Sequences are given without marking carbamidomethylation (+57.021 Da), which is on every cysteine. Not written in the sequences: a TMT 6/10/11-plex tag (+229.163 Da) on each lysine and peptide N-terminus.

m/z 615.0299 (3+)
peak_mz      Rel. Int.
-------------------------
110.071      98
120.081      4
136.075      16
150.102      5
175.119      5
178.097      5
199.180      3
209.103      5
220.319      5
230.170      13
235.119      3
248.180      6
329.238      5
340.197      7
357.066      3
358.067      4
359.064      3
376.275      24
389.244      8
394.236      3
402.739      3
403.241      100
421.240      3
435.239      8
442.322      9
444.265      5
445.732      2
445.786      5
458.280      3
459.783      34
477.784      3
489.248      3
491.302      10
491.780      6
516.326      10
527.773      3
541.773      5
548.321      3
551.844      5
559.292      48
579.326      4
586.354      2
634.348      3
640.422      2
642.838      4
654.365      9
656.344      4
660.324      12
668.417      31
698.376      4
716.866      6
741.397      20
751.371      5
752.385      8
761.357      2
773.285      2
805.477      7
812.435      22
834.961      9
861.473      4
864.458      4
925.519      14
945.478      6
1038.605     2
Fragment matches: 403.241 is b5^2 | 110.071 is H immonium | 459.783 is b6^2 | 668.417 is b4 | 376.275 is y1 | 812.435 is y5 | 741.397 is y4 | 136.075 is Y immonium | 925.519 is y6 | 230.170 is whole tag | 491.302 is y2 | 516.326 is b7^2 | 654.365 is y3 | 442.322 is b2 | 805.477 is b5 | 551.844 is b8^2 | 329.238 is b1 | 579.326 is y8-H2O^2 | 394.236 is b5-H2O^2 | 1038.605 is y7 | 586.354 is b9-H2O^2 | 640.422 is a4
Best hit: VIPEHLLASYDK - high, 99%
Chemical formula: C80[13C]8H141N17[15N]2O23
Monoisotopic mass: 1842.0657 Da
Matched intensity: 65%
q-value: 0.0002
Precursor neutral mass: 1842.068 Da
Stretches of unproven order: P3-E4

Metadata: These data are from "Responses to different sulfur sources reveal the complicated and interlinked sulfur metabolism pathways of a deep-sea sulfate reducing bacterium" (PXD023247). Sample organism: Oceanidesulfovibrio marinus. Sample conditions: run type: fraction series; strain: CS1; material: cells. Cleaved with trypsin. Instrument: Q Exactive Plus, HCD.